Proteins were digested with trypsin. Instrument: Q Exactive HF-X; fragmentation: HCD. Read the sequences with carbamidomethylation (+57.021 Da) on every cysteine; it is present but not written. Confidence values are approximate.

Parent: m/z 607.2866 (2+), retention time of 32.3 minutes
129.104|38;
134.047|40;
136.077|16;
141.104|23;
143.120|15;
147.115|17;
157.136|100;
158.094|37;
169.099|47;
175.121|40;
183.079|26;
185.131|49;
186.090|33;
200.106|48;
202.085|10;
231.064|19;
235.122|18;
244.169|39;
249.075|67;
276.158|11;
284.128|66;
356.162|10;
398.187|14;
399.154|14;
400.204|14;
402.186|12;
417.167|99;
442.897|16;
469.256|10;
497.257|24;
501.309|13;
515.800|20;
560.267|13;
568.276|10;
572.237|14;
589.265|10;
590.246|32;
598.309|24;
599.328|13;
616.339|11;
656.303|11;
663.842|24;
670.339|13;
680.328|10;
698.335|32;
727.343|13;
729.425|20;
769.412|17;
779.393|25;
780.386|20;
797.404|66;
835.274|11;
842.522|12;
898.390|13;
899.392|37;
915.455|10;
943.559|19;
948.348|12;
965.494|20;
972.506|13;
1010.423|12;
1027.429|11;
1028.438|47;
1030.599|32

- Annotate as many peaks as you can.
  134.047 y1; 249.075 y2; 417.167 y4; 200.106 b2; 698.335 b6; 797.404 b7; 965.494 b9; 231.064 y2-H2O; 399.154 y4-H2O; 183.079 b2-NH3; 284.128 b3-NH3; 680.328 b6-H2O; 779.393 b7-H2O; 670.339 a6; 769.412 a7; 398.187 int PHY; 400.204 int HYV; 497.257 int PHYV; 136.077 immonium Y

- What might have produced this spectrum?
  AQTPHYVPADD
Estimated confidence: near certain, 99%

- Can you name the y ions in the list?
  y1, y2 and y4.

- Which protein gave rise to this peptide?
  Dipeptidase PepV (pepV, A0AAW8RHH1, Carnobacterium divergens), residues 379 to 389; number of other genes with the same peptide: 1.